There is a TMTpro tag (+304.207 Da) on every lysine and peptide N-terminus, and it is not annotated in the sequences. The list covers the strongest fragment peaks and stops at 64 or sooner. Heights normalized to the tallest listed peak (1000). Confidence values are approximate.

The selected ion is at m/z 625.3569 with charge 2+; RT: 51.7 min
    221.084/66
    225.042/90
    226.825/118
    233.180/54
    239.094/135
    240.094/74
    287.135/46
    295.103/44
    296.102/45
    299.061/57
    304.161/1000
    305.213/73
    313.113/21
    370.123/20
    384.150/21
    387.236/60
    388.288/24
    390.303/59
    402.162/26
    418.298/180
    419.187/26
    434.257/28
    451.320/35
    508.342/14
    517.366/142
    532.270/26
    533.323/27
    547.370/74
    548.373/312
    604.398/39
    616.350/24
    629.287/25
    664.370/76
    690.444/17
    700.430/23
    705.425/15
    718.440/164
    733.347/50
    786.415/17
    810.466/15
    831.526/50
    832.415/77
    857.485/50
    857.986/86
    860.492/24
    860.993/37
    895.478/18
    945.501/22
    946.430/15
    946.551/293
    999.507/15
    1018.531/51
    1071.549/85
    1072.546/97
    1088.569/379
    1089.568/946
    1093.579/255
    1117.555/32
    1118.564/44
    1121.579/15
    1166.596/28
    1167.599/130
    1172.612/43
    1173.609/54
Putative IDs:
1. LVSNIDER (prob. 0.99)
Precursor mass error: -0.5 ppm; Cleavages seen: 6 of 7; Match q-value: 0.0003
Annotated peaks: y2 (304.161) | y3 (419.187) | y4 (532.270) | y6 (733.347) | y7 (832.415) | b1 (418.298) | b2 (517.366) | b3 (604.398) | b4 (718.440) | b5 (831.526) | b6 (946.551) | y2-NH3 (287.135) | y3-NH3 (402.162) | y5-NH3 (629.287) | b4-H2O (700.430) | a1 (390.303) | a4 (690.444) | precursor-H2O++ (616.350) | intact tag (305.213)

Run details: The protease used was trypsin. Spectrometer: Orbitrap Fusion Lumos.